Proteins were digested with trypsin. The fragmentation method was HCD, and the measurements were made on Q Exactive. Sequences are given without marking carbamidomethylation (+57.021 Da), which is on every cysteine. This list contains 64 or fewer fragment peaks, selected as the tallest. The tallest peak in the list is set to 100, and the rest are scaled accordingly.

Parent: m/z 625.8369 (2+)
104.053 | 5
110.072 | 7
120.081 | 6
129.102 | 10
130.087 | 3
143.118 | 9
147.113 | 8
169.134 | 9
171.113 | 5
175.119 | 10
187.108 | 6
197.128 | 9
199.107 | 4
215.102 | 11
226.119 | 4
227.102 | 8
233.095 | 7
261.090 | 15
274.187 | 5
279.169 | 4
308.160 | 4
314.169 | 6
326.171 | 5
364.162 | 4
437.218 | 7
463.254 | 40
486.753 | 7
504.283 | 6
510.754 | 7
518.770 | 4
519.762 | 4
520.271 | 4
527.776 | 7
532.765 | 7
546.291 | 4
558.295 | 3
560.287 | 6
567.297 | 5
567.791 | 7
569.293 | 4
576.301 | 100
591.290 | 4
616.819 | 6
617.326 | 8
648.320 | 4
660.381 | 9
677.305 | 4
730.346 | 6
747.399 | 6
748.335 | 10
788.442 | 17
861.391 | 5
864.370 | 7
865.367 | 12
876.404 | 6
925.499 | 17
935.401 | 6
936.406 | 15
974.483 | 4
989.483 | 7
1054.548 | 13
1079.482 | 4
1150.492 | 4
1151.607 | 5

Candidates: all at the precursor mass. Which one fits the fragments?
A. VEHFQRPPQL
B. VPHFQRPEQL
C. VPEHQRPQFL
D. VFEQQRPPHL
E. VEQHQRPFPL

The answer is C. The b and y ions that match come to 3 for A, 6 for B, 16 for C, 3 for D and 3 for E.

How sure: almost certain, 99%
Assigned peaks: y_2 at 279.169; y_4 at 504.283; y_5 at 660.381; y_6 at 788.442; y_7 at 925.499; y_7^2+ at 463.254; y_8 at 1054.548; y_8^2+ at 527.776; y_9 at 1151.607; y_9^2+ at 576.301; b_2 at 197.128; b_3 at 326.171; b_5 at 591.290; b_6 at 747.399; b_8^2+ at 486.753; b_9^2+ at 560.287; y_8-18^2+ at 518.770; y_9-18^2+ at 567.297; y_9-17^2+ at 567.791; b_3-18 at 308.160; a_2 at 169.134; precursor-17^2+ at 617.326; int. PE-28 at 199.107; int. PQ at 226.119; int. PE at 227.102; int. PEH at 364.162; int. PEHQR at 648.320; H immonium at 110.072; F immonium at 120.081